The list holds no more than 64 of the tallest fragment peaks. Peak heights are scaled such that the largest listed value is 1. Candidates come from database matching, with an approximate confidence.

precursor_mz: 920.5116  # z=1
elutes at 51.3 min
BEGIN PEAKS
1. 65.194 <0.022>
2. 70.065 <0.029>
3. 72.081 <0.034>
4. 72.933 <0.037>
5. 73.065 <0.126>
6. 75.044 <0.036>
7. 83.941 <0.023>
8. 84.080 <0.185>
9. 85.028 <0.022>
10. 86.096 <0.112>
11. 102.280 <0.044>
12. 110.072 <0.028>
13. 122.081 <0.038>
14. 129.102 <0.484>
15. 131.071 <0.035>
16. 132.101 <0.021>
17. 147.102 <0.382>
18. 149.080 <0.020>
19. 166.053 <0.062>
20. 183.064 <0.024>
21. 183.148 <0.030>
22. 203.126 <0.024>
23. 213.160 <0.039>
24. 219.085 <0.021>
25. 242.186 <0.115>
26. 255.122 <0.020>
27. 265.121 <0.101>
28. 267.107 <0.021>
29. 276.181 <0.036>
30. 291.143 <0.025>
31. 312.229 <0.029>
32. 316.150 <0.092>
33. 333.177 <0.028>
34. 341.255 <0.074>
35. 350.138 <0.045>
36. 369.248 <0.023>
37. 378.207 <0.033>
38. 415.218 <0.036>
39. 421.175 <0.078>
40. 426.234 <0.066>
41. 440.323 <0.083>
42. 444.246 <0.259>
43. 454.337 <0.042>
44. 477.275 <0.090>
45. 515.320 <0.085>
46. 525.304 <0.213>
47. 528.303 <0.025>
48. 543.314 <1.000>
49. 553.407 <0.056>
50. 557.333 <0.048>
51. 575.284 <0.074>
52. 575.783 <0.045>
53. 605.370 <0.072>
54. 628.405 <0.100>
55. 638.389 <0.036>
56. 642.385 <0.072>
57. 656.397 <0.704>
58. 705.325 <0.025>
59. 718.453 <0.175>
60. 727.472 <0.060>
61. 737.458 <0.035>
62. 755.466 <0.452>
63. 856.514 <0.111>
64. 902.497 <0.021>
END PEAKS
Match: SDLKVIVM[+15.9949] [near certain, 99%]
Modified residues: oxidation on M8
Protein: ATP-dependent RNA helicase DHX15 (DHX15, O43143)
Protein positions: 284-291
Organism: Homo sapiens
Observed mass: 919.504 Da
Identified fragments:
ion	m/z
Imm-V	72.081
Imm-K-NH3	84.080
Imm-L/I	86.096
y1	166.053
internal-VI	213.160
internal-LK	242.186
y2	265.121
internal-VIV	312.229
b3	316.150
internal-LKV	341.255
y3	378.207
b4-H2O	426.234
internal-KVIV	440.323
b4	444.246
internal-LKVI	454.337
y4	477.275
a5	515.320
b5-H2O	525.304
b5	543.314
y5	605.370
a6	628.405
b6-H2O	638.389
b6	656.397
y6	718.453
a7	727.472
b7-H2O	737.458
b7	755.466
p-CH4SO	856.514
p-H2O	902.497

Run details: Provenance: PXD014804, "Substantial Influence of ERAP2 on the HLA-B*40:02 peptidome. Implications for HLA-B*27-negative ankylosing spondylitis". In terms of species, the sample is from Homo sapiens. Experimental condition: strain: HMy2.C1R transfected with HLA-B*40:02; material: B lymphoblastoid cells; extract: HLA class I-bound peptides (W6/32 immunoaffinity, acid elution). Take into account that no protease digestion was applied to these peptides. Measured on Q Exactive (HCD).